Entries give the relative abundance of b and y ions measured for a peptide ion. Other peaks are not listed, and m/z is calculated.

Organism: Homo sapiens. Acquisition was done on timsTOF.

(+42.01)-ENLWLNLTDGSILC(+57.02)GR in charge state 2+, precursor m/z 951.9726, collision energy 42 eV
(399.187,53)(b3) (585.267,100)(b4) (618.339,38)(y5) (762.393,58)(y7) (812.394,30)(b6) (877.420,42)(y8)
(925.478,40)(b7) (978.467,45)(y9) (1205.594,32)(y11) (1318.678,37)(y12) (1504.758,25)(y13)

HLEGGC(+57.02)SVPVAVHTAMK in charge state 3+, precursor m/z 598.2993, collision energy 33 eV
(251.150,6)(b2) (278.153,15)(y2) (327.637,27)(b6^2) (349.190,31)(y3) (371.153,22)(b7^2) (380.193,27)(b3)
(420.687,15)(b8^2) (428.739,20)(y8^2) (437.214,34)(b4) (450.238,15)(y4) (469.213,17)(b9^2) (477.266,76)(y9^2)
(494.236,17)(b5) (587.297,41)(y5) (654.266,37)(b6) (672.330,12)(b13^2) (686.365,10)(y6) (741.298,65)(b7)
(757.403,100)(y7) (758.372,25)(b15^2) (840.367,41)(b8) (856.471,34)(y8) (937.420,9)(b9) (953.524,88)(y9)
(1036.488,14)(b10) (1052.592,6)(y10) (1139.624,8)(y11) (1206.594,15)(b12)

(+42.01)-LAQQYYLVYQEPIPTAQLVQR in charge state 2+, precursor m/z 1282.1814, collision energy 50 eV
(303.178,64)(y2) (355.198,100)(b3) (402.246,45)(y3) (483.256,60)(b4) (515.330,34)(y4) (643.389,28)(y5)
(646.320,45)(b5) (714.426,33)(y6) (809.383,96)(b6) (912.526,44)(y8) (922.467,34)(b7) (1021.535,64)(b8)
(1122.663,17)(y10) (1184.599,23)(b9) (1251.706,36)(y11) (1312.657,46)(b10) (1379.764,61)(y12) (1441.700,20)(b11)
(1542.828,38)(y13) (1641.896,36)(y14)

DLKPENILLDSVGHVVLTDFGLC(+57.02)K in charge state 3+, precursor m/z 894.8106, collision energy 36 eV
(583.309,57)(b5) (624.317,53)(y5) (739.344,78)(y6) (766.401,26)(y14^2) (766.409,100)(b14^2) (810.436,19)(b7)
(815.944,50)(b15^2) (840.392,26)(y7) (865.478,42)(b16^2) (923.520,50)(b8) (953.476,58)(y8) (1030.057,53)(b19^2)
(1052.545,57)(y9) (1163.609,66)(y21^2)

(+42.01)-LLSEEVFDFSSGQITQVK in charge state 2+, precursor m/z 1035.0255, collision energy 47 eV
(356.218,31)(b3) (475.287,58)(y4) (485.261,42)(b4) (588.372,41)(y5) (614.303,83)(b5) (713.372,100)(b6)
(773.452,34)(y7) (860.484,54)(y8) (947.516,64)(y9) (1094.584,79)(y10) (1122.535,34)(b9) (1209.611,60)(y11)
(1356.679,38)(y12) (1584.790,49)(y14)